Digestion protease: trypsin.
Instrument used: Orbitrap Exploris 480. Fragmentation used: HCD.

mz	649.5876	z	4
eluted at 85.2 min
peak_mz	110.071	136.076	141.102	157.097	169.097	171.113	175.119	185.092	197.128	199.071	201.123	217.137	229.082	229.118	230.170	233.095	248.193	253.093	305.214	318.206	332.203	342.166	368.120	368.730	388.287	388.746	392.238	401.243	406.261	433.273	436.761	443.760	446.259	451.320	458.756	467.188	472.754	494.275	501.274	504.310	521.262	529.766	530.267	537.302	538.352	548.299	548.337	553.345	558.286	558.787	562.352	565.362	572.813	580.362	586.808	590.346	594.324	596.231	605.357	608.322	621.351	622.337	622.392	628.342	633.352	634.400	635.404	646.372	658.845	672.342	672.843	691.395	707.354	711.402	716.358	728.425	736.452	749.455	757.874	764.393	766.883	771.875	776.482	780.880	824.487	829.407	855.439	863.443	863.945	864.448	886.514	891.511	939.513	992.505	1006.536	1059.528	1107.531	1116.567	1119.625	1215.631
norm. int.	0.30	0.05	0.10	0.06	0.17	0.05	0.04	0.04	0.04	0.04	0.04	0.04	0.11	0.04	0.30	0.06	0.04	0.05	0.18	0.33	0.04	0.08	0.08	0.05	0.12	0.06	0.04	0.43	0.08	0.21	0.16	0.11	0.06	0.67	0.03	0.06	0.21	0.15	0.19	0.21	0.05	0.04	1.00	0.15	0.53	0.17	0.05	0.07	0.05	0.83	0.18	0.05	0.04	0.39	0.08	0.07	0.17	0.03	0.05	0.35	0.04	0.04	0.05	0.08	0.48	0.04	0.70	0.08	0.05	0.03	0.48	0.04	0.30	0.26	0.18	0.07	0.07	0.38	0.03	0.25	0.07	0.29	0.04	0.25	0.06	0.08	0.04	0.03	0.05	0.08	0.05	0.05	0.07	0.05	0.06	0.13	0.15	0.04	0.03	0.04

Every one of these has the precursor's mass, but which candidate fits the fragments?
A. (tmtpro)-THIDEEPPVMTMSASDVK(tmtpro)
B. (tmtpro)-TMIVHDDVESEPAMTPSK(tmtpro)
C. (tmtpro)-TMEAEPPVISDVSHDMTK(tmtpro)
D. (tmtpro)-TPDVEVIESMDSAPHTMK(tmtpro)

B; (tmtpro)-TMIVHDDVESEPAMTPSK(tmtpro). A count of matched b and y ions gives 2 for A, 20 for B, 3 for C and 2 for D.

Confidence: 0.99
Labelled peaks:
m/z 451.320: y1
m/z 538.352: y2
m/z 635.404: y3
m/z 318.206: y3 2+
m/z 736.452: y4
m/z 368.730: y4 2+
m/z 406.261: b1
m/z 537.302: b2
m/z 749.455: b4
m/z 886.514: b5
m/z 443.760: b5 2+
m/z 501.274: b6 2+
m/z 1116.567: b7
m/z 558.787: b7 2+
m/z 1215.631: b8
m/z 608.322: b8 2+
m/z 672.843: b9 2+
m/z 716.358: b10 2+
m/z 780.880: b11 2+
m/z 829.407: b12 2+
m/z 707.354: b10-H2O 2+
m/z 771.875: b11-H2O 2+
m/z 622.392: a3
m/z 141.102: int(PA-CO)
m/z 157.097: int(PS-CO)
m/z 169.097: int(PA)
m/z 185.092: int(PS)
m/z 201.123: int(VE-CO)
m/z 229.118: int(VE)
m/z 233.095: int(MT)
m/z 253.093: int(HD)
m/z 368.120: int(HDD)
m/z 467.188: int(VHDD)
m/z 110.071: Imm-H
m/z 305.214: intact tag